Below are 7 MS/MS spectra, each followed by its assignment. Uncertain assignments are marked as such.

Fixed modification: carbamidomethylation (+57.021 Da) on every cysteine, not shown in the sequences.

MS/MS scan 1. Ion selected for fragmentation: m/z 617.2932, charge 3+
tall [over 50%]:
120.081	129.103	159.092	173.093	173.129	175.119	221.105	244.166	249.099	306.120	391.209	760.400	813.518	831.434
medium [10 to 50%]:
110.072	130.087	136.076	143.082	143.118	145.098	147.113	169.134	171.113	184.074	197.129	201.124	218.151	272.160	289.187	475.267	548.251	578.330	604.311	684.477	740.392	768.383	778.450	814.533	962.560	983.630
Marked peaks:
129.103: y1-H2O+
130.087: y1-NH3+
145.098: y3++
147.113: y1+
159.092: Imm-W
184.074: b2-H2O+
201.124: y2-NH3+
218.151: y2+
272.160: y3-NH3+
289.187: y3+
475.267: y4+
604.311: y5+
760.400: y7+
831.434: y8+
Possible identities: {"SNGSGTMADVVAGVEWAAK": "90%"}
Molecular formula: C78H124N22O28S | Error: -5.3 ppm | Cleavages seen: 7 of 18 | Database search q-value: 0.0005

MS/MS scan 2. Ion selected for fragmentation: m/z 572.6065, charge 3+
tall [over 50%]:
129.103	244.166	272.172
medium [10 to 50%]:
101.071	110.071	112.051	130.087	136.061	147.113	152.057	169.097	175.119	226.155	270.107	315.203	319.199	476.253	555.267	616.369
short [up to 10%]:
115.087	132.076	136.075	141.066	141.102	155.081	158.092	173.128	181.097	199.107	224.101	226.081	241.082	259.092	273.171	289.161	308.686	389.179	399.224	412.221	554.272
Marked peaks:
101.071: Imm-Q
129.103: y1-H2O+
130.087: y1-NH3+
147.113: y1+
199.107: b2-NH3+
308.686: y6++
319.199: y3+
616.369: y6+
Possible identities: {"KSSTMS(ph)GVNQPTVTAK": "25%", "KSS(ph)TMSGVNQPTVTAK": "15%", "KSST(ph)MSGVNQPTVTAK": "10%", "KS(ph)STMSGVNQPTVTAK": "5%"}
Same sequence; the site is what is uncertain.

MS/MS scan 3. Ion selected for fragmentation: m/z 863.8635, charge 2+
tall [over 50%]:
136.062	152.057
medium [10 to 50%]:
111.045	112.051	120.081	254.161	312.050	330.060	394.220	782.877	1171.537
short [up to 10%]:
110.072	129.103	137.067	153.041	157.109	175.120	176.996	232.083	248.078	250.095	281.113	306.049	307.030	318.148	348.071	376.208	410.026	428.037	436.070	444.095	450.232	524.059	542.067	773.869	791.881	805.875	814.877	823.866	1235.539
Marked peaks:
157.109: y1-H2O+
175.120: y1+
254.161: b2+
394.220: b4-H3PO4+
450.232: y4+
814.877: precursor-H3PO4++
1171.537: y13-CH4SO+
1235.539: y13+
Possible identities: {"RPGT(ph)PPGAGM(ox)SGDTSSR": "90%"}
Molecular formula: C64H108N23O29PS | Error: -1.0 ppm | Cleavages seen: 4 of 16 | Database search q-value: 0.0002

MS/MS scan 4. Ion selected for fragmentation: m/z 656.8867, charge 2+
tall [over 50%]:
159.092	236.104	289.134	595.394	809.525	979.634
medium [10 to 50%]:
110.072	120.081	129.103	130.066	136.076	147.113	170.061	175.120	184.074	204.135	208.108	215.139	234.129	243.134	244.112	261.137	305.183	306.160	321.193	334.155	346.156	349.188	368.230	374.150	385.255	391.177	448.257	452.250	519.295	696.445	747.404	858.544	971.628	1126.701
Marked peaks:
120.081: Imm-F
159.092: Imm-W
175.120: y1+
215.139: int LT
306.160: a2+
334.155: b2+
368.230: y3-NH3+
385.255: y3+
391.177: b3+
595.394: y5+
696.445: y6+
809.525: y7+
979.634: y9+
1126.701: y10+
Possible identities: {"WFGLLTPLPLR": "90%"}
Molecular formula: C66H101N15O13 | Error: -8.7 ppm | Cleavages seen: 8 of 10 | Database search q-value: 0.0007

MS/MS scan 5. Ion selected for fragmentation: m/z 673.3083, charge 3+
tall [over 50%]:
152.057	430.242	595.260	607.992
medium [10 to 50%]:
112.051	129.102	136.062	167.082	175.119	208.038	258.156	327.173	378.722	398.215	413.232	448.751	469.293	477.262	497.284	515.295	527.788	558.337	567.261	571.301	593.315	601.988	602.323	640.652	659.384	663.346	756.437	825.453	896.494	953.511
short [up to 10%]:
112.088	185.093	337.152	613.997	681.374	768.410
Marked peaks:
112.088: Imm-R-NH3
167.082: int PS-H2O
175.119: y1+
185.093: int PS
258.156: b2+
378.722: y7++
398.215: b4-H3PO4+
413.232: y8-H3PO4++
430.242: y4+
448.751: y9-H3PO4++
477.262: y10-H3PO4++
497.284: b5-H3PO4+
527.788: y11-H3PO4++
558.337: y5+
571.301: y12-H3PO4++
595.260: b5+
640.652: precursor-H3PO4+++
659.384: y6+
663.346: y14-H3PO4++
681.374: b7-H3PO4+
756.437: y7+
825.453: y8-H3PO4+
896.494: y9-H3PO4+
953.511: y10-H3PO4+
Possible identities: {"RTS(ph)AVPSSTGAS(ph)PTKPSAR": "95%"}
Molecular formula: C76H134N26O34P2 | Error: -0.0 ppm | Cleavages seen: 7 of 18 | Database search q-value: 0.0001

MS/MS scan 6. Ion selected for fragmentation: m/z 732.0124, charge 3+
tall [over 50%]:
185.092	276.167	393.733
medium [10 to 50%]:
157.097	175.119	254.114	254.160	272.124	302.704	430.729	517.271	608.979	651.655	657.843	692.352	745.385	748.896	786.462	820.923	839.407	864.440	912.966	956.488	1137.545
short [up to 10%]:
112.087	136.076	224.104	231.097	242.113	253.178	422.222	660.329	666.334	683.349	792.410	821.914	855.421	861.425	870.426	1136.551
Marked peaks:
112.087: Imm-R-NH3
157.097: a2+
175.119: y1+
185.092: b2+
224.104: int PSG-H2O
242.113: int PSG
254.114: b3-H2O+
254.160: int RP
272.124: b3+
393.733: y7++
517.271: y5+
657.843: y13++
692.352: y14-H3PO4++
748.896: y15-H3PO4++
786.462: y7+
792.410: y16-H3PO4++
820.923: y17-H3PO4++
864.440: y18-H3PO4++
912.966: y19-H3PO4++
956.488: y20-H3PO4++
Possible identities: {"SPSPSGSLS(ph)PSSAADLRPSSAR": "99%"}
Molecular formula: C86H145N28O37P | Error: +4.1 ppm | Cleavages seen: 6 of 21

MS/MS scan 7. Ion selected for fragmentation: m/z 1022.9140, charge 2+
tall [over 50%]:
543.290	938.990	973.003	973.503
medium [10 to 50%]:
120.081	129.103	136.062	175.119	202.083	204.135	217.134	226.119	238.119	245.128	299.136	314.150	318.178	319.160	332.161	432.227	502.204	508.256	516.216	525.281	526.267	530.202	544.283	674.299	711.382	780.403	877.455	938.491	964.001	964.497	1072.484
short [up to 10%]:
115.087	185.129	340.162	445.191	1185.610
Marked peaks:
120.081: Imm-F
129.103: y1-H2O+
202.083: b2+
204.135: y2+
299.136: b3+
314.150: int SPF-H2O
318.178: y3+
332.161: int SPF
340.162: int PQN
508.256: int PAPQN
516.216: b5-NH3+
526.267: y5-NH3+
530.202: int PPS(ph)PA
543.290: y5+
711.382: y7+
780.403: y8-H3PO4+
877.455: y9-H3PO4+
1072.484: y10+
Possible identities: {"NSPFSMAS(ph)APPS(ph)PAPQNGK": "95%", "NSPFS(ph)MASAPPS(ph)PAPQNGK": "5%"}
Same sequence; the site is what is uncertain.
Molecular formula: C81H127N23O33P2S | Error: -1.4 ppm | Cleavages seen: 7 of 18 | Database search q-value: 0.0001

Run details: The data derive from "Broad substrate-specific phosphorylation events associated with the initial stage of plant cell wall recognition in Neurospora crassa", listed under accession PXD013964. Species: Neurospora crassa. Protease for the digest: trypsin. Analysis was carried out on Q Exactive.